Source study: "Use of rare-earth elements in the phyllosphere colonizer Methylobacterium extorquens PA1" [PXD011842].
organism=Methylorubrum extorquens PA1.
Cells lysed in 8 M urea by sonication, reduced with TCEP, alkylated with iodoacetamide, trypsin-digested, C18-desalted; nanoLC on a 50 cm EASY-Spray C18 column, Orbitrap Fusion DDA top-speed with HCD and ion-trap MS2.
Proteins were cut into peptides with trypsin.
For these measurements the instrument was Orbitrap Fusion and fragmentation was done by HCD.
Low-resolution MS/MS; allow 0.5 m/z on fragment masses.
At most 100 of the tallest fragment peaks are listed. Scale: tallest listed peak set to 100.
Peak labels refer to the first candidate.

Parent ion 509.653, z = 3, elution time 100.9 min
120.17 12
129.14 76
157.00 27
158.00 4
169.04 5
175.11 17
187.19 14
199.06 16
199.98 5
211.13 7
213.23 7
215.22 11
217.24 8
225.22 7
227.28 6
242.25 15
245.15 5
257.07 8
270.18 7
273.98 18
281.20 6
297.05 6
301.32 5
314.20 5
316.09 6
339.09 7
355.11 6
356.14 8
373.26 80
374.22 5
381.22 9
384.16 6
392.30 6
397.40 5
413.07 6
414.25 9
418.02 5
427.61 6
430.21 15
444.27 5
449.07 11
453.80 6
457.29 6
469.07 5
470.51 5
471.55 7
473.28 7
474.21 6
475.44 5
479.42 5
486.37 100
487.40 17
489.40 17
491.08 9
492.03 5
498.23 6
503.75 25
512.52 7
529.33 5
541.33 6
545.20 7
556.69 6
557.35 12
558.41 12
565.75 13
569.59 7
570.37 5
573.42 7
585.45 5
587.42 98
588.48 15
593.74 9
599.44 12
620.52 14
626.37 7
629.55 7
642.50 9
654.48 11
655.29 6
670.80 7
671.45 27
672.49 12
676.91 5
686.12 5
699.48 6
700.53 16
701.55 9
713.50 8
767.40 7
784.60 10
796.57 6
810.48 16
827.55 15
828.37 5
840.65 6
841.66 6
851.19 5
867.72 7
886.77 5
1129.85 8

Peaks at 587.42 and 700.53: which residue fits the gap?
Gap of 113.11 observed, consistent with residue mass 113.08 for leucine or isoleucine (L/I).

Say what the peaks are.
175.11: y1, 373.26: y3, 187.19: y3(2+), 486.37: y4, 587.42: y5, 700.53: y6, 565.75: y10(2+), 629.55: y11(2+), 686.12: y12(2+), 270.18: b2, 642.50: b5, 713.50: b6, 827.55: b7, 414.25: b7(2+), 620.52: y11-H2O(2+), 381.22: b3-NH3, 810.48: b7-NH3, 129.14: a1, 242.25: a2, 503.75: precursor-H2O(3+), 120.17: imm. F, 374.22: y3 M+1, 487.40: y4 M+1, 588.48: y5 M+1, 701.55: y6 M+1, 828.37: b7 M+1

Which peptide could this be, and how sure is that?
* (carb)-ILKPFANLTIVVR | good